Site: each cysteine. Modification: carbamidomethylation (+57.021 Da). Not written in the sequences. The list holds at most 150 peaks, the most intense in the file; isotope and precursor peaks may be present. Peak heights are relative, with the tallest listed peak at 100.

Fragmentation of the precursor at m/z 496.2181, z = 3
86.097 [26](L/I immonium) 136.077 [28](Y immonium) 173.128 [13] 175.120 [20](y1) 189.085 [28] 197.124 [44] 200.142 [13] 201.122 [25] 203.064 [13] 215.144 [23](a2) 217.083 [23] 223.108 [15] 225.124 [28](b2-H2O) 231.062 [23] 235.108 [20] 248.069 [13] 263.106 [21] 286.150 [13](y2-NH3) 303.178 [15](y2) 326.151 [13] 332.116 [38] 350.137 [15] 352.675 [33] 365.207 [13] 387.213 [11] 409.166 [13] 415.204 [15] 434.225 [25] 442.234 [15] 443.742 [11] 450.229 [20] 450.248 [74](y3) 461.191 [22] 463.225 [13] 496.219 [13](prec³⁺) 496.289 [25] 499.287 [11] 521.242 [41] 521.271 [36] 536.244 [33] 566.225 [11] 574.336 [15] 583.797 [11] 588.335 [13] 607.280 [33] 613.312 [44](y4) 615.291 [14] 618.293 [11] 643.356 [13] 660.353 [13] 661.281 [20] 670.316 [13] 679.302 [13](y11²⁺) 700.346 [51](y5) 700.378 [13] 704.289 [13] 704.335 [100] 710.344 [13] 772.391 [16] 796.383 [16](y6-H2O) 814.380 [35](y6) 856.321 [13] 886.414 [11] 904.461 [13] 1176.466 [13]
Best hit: EIDDEANSYFQR, probability 99%
Modifications: none; Elemental formula: C63H91N17O25; Theoretical neutral mass: 1485.6372 Da; Precursor mass error: -3.2 ppm; Bond coverage: 7 of 11; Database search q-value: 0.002; Neutral mass: 1485.632 Da

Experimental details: The sample comes from Homo sapiens. Digestion was done with trypsin. MS instrument: TripleTOF 5600.